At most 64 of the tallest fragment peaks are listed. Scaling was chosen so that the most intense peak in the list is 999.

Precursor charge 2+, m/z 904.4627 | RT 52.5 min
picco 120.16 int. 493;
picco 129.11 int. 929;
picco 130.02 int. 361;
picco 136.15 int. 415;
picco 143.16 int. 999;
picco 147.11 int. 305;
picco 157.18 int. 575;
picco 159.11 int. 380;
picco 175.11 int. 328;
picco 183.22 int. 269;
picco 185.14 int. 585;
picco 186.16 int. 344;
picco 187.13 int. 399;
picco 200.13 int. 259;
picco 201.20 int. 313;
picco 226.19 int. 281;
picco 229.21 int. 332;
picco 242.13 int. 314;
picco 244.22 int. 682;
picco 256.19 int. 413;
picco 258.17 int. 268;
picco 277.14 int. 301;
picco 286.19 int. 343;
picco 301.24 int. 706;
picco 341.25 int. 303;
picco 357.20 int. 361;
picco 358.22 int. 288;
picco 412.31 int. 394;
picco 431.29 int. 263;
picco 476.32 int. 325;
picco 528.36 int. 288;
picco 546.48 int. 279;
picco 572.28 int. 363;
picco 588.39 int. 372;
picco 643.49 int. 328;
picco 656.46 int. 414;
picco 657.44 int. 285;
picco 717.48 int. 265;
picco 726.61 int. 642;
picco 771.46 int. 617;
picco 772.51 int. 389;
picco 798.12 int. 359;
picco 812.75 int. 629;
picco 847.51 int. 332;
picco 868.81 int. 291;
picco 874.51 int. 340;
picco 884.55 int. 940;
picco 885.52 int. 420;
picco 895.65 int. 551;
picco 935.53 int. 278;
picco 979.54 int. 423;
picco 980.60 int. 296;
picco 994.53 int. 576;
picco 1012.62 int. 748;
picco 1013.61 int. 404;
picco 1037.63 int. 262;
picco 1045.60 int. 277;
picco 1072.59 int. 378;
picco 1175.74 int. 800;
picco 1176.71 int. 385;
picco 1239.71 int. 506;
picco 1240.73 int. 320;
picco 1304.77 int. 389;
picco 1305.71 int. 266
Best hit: ALGDFEYKLDQNLGPK
Confidence in the match: 99%
Elemental formula: C82H126N20O26 | Share of listed intensity explained: 52% | Cleavages seen: 14 of 15 | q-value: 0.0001 | Protein: PPM-type phosphatase domain-containing protein (A0A913WUE5) | Protein positions: 200-215 | Precursor neutral mass: 1806.911 Da | Order taken from the database: N12-L13
Fragment annotation: 147.11 -> y1+, 244.22 -> y2+, 301.24 -> y3+, 528.36 -> y5+, 656.46 -> y6+, 771.46 -> y7+, 884.55 -> y8+, 1012.62 -> y9+, 1175.74 -> y10+, 588.39 -> y10++, 1304.77 -> y11+, 726.61 -> y12++, 812.75 -> y14++, 868.81 -> y15++, 185.14 -> b2+, 242.13 -> b3+, 357.20 -> b4+, 1037.63 -> b9+, 226.19 -> y2-H2O+, 717.48 -> y12-H2O++, 157.18 -> a2+, 476.32 -> a5+, 895.65 -> p-H2O++, 120.16 -> Imm-F, 136.15 -> Imm-Y, 772.51 -> y7+ iso1, 885.52 -> y8+ iso1, 1013.61 -> y9+ iso1, 1176.71 -> y10+ iso1, 1305.71 -> y11+ iso1

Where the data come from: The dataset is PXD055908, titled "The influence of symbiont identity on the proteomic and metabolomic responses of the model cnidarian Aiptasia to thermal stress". The sample was sourced from Exaiptasia diaphana. The digesting enzyme was trypsin. Acquisition: HCD on Orbitrap Fusion Lumos. Low-resolution MS/MS; allow 0.5 m/z on fragment masses.